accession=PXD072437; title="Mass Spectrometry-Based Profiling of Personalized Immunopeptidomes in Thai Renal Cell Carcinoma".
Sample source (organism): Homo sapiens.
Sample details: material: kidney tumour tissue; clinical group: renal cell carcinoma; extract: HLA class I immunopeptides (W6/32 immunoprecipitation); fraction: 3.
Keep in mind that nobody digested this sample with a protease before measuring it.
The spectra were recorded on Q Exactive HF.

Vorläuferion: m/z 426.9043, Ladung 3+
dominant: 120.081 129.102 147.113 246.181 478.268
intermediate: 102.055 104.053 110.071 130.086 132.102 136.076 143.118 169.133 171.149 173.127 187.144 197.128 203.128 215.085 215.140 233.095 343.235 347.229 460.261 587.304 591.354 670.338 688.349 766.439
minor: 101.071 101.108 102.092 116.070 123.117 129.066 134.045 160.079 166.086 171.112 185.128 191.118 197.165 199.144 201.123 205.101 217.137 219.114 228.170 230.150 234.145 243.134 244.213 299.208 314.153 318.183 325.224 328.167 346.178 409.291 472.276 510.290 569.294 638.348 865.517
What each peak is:
147.113,y(1) +K
246.181,y(2) +V
347.229,y(3) +T
478.268,y(4) +M
591.354,y(5) +L
230.150,b(2) +KT
343.235,b(3) +I
472.276,b(4) +E
587.304,b(5) +D
688.349,b(6) +T
129.102,y(1)-H2O
130.086,y(1)-NH3
228.170,y(2)-H2O
460.261,y(4)-H2O
325.224,b(3)-H2O
569.294,b(5)-H2O
670.338,b(6)-H2O
101.108,a(1)
328.167,int TLM-H2O
346.178,int TLM
102.055,immonium E
104.053,immonium M
Rank 1: KTIEDTLMTVK (confidence 99%)
PTMs: none | Chemical formula: C55H99N13O19S | Explained intensity: 50% | Backbone bonds with an ion: 9 of 10 | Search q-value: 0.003 | Taxon: Homo sapiens | Precursor neutral mass: 1277.691 Da | Order not fixed by the main ion series: K1-T2